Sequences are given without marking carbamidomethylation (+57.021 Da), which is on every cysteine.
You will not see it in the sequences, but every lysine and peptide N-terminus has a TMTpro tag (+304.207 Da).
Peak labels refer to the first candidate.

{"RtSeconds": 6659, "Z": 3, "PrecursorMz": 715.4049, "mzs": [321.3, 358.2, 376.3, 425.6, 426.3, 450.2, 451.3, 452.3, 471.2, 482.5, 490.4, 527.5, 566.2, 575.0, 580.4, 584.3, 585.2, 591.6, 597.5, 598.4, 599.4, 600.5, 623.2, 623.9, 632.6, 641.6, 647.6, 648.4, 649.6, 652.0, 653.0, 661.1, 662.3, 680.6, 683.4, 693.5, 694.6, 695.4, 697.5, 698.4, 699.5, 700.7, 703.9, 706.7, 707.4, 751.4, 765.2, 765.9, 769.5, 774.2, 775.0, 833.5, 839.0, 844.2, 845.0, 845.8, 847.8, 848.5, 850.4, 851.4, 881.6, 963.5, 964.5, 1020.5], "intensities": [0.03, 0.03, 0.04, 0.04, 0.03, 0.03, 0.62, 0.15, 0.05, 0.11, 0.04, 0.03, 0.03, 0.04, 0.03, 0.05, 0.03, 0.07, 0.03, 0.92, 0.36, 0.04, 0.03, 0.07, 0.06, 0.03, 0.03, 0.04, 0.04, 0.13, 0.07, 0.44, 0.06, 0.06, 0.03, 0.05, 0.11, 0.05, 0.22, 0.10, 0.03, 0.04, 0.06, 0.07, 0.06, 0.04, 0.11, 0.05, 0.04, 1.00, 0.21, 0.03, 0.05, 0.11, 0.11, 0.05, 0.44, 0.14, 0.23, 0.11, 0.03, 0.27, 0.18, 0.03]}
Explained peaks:
451.3 → y1+
598.4 → y2+
881.6 → y5+
697.5 → y10++
376.3 → b1+
751.4 → b5+
850.4 → b6+
963.5 → b7+
482.5 → b7++
1020.5 → b8+
661.1 → b11++
774.2 → b13++
847.8 → b14++
652.0 → b11-H2O++
452.3 → y1+ 13C
599.4 → y2+ 13C
851.4 → b6+ 13C
964.5 → b7+ 13C
Ranking:
  ANGM[Oxidation]GVIGQDGLLFK | 99%
Mods: oxidation on M4
Molecular formula: C83[13C]14H160N20[15N]4O27S
Calculated mass: 2143.1957 Da
Mass error: -1.3 ppm
Matched intensity: 68%
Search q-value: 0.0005
From protein: Exosome complex component RRP40 (EXOSC3, Q9NQT5)
Taxon: Homo sapiens
Observed mass: 2143.193 Da

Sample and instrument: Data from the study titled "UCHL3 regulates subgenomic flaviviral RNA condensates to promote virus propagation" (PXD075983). Organism(s): Homo sapiens. Sample conditions: strain: HEK293; material: streptavidin pulldown of cell lysate; extract: biotinylated proteins (BASU proximity labelling, streptavidin enrichment); mixed conditions: ZIKV sfRNA-BoxB or control RNA motif, Zika virus or mock infection. Cleaved with trypsin. Fragmentation: CID; instrument: Q Exactive HF. Fragment tolerance: 0.5 m/z.